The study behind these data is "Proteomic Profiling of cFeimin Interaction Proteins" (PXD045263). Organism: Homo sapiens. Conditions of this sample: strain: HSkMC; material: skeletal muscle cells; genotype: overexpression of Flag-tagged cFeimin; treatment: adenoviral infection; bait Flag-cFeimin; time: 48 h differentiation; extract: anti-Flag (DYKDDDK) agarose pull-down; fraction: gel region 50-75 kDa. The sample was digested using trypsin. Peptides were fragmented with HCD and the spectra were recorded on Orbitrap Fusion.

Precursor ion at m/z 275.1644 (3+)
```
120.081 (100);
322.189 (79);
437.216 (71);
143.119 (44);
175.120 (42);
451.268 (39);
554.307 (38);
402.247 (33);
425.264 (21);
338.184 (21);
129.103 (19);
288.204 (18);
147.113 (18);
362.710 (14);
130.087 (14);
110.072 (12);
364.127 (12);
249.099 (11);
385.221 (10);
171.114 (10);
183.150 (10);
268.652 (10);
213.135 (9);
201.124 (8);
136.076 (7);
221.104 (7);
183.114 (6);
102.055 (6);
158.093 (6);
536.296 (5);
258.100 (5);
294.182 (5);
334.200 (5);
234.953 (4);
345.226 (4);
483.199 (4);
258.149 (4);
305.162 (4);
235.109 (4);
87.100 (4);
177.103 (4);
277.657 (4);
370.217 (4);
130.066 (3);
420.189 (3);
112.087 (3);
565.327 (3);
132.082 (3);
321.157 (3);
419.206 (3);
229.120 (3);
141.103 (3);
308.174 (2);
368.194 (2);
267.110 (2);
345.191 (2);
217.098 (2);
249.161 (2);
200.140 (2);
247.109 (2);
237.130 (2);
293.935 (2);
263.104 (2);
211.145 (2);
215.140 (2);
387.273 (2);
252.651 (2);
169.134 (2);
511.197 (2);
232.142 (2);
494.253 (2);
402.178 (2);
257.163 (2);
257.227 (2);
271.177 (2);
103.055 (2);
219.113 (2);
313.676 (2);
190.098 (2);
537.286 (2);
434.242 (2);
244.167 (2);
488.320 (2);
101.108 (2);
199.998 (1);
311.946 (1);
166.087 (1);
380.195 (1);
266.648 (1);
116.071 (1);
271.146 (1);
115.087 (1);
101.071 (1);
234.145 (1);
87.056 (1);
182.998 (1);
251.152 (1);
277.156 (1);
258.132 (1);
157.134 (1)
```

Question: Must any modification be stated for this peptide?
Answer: Nope.

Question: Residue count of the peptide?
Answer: 7 residues.

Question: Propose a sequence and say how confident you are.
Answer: VGLEHLR - 0.99

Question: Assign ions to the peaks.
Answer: 102.055 [E immonium], 110.072 [H immonium], 112.087 [R-NH3 immonium], 129.103 [a2], 158.093 [y1-NH3], 175.120 [y1], 213.135 [y3++], 268.652 [y4-H2O++], 271.177 [y2-NH3], 277.657 [y4++], 288.204 [y2], 334.200 [y5++], 362.710 [y6++], 380.195 [internal LEH], 425.264 [y3], 437.216 [internal GLEH], 536.296 [y4-H2O], 537.286 [y4-NH3], 554.307 [y4]

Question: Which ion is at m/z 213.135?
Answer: The signal at m/z 213.135 corresponds to y3++, namely the last 3 residues (HLR), charge 2+.

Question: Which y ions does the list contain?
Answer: y1, y2, y3, y4, y5 and y6.